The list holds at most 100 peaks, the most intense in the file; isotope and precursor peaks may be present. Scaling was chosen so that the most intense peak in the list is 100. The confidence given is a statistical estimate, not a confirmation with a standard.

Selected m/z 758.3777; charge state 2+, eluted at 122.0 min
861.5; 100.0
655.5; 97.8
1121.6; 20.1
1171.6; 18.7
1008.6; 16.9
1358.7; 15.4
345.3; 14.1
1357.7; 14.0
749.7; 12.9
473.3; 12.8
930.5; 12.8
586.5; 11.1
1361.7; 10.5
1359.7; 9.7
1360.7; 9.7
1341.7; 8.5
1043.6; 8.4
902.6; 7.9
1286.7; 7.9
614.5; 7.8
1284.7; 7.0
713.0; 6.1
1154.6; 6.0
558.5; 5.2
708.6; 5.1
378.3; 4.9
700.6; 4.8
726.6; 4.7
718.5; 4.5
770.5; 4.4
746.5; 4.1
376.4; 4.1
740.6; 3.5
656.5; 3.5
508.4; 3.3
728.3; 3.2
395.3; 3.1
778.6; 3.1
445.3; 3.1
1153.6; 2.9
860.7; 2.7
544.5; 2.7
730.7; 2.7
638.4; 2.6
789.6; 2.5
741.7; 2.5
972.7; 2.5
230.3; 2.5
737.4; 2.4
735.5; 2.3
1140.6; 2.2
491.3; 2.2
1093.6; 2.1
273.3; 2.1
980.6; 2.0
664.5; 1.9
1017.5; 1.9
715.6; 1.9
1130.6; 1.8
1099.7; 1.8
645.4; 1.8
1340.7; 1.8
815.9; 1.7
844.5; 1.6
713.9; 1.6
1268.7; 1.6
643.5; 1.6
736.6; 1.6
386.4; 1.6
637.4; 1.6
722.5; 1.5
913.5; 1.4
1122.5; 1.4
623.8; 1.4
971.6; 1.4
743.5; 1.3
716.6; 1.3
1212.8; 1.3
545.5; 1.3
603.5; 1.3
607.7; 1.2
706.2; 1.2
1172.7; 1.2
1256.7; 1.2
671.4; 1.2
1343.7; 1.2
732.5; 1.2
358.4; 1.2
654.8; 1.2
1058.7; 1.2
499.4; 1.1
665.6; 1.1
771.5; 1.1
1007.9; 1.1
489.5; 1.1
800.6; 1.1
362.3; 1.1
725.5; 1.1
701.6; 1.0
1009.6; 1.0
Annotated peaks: b1+ = 345.3, y3-NH3+ = 378.3, y3+ = 395.3, a2+ = 445.3, b2+ = 473.3, y4-NH3+ = 491.3, y4+ = 508.4, a3+ = 558.5, b3+ or y9++ = 586.5, y5-NH3+ = 638.4, y5+ = 655.5, y5+ isotope = 656.5, a4+ = 718.5, b4+ = 746.5, precursor-H2O++ = 749.7, y6+ = 770.5, y6+ isotope = 771.5, b5+ = 861.5, y7+ = 930.5, a6+ = 980.6, b6+ = 1008.6, b6+ isotope = 1009.6, y8+ = 1043.6, a7+ = 1093.6, b7+ = 1121.6, b7+ isotope = 1122.5, y9-H2O+ = 1153.6, y9-NH3+ = 1154.6, y9+ = 1171.6, y9+ isotope = 1172.7, b8+ = 1284.7, b9+ = 1341.7
Candidate: (+229.16)-DQIC(+57.02)DFLYGR (99%)
Mods: a TMT 6/10/11-plex tag on the N-terminus and carbamidomethylation on C4
Chemical formula: C64[13C]4H103N16[15N]O20S
Theoretical neutral mass: 1514.7391 Da
Precursor error: +1.2 ppm
Protein: ATP-dependent DNA helicase Q4 (RECQL4, O94761)
Species: Homo sapiens
Order not shown by the fragments: none

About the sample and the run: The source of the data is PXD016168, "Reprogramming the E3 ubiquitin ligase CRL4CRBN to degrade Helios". Source organism: Homo sapiens. Conditions of this sample: run type: fraction series; strain: Jurkat; material: cells; health: T-cell acute lymphoblastic leukemia cell line; time: 4 hours; tmt channels: vehicle (DMSO) x3, ALV1 1 µM, ALV2 1 µM; fraction: 24. Enzyme: trypsin. The mass spectrometer used was Orbitrap Fusion Lumos, with CID as the fragmentation method. Fragments were measured at unit resolution, so match them within 0.5 m/z.